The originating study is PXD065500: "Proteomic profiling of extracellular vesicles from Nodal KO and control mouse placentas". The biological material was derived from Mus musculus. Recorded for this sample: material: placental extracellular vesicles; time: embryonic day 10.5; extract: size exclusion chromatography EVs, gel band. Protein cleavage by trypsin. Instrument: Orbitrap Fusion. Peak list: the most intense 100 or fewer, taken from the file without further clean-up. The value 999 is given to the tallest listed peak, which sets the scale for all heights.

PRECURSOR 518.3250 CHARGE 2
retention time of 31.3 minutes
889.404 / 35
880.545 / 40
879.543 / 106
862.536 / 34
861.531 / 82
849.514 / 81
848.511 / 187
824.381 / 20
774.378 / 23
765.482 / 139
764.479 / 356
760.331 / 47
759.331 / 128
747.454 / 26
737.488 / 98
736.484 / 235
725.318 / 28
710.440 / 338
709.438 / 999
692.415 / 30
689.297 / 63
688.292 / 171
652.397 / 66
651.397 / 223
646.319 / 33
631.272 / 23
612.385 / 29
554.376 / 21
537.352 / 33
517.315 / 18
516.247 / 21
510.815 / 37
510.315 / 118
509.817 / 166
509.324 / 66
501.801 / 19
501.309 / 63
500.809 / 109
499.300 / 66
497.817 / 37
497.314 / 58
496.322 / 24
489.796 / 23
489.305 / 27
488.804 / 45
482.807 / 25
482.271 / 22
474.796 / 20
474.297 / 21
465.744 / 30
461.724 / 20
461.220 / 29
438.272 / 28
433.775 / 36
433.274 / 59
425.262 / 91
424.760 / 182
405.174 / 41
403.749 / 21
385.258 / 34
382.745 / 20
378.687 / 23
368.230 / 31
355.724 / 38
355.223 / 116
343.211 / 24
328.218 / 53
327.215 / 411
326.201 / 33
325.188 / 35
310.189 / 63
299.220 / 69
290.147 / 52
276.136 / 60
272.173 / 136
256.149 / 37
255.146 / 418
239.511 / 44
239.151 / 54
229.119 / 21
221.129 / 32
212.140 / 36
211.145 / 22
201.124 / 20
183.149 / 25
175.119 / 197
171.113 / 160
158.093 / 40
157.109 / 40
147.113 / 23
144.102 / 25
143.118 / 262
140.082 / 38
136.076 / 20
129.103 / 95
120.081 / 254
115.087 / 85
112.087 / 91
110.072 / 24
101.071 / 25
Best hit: AVRPLNLPR (99%)
PTMs: none
Calculated monoisotopic mass: 1034.6349 Da
Bonds covered: 8 of 8
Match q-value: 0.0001
Order not shown by the fragments: none
Fragment ions: 112.087 = imm. R-NH3, 143.118 = a2, 157.109 = y1-H2O, 158.093 = y1-NH3, 171.113 = b2, 175.119 = y1, 183.149 = int PL-CO, 211.145 = int PL, 255.146 = y2-NH3, 256.149 = y2-NH3+i, 272.173 = y2, 299.220 = a3, 310.189 = b3-NH3, 325.188 = int PLN, 326.201 = b6^2, 327.215 = b3, 328.218 = b3+i, 355.223 = y6^2, 355.724 = y6^2+i, 368.230 = y3-NH3, 382.745 = b7^2, 385.258 = y3, 424.760 = y7-NH3^2, 425.262 = y7-NH3^2+i, 433.274 = y7^2, 433.775 = y7^2+i, 438.272 = int PLNL, 474.297 = y8-NH3^2, 474.796 = y8-NH3^2+i, 482.271 = y4-NH3, 482.807 = y8^2, 499.300 = y4, 509.324 = precursor-H2O^2, 509.817 = precursor-NH3^2, 510.315 = precursor-NH3^2+i, 510.815 = precursor-NH3^2+2i, 537.352 = b5, 612.385 = y5, 651.397 = b6, 652.397 = b6+i, 692.415 = y6-NH3, 709.438 = y6, 710.440 = y6+i, 736.484 = a7, 737.488 = a7+i, 747.454 = b7-NH3, 764.479 = b7, 765.482 = b7+i, 848.511 = y7-NH3, 849.514 = y7-NH3+i, 861.531 = b8, 862.536 = b8+i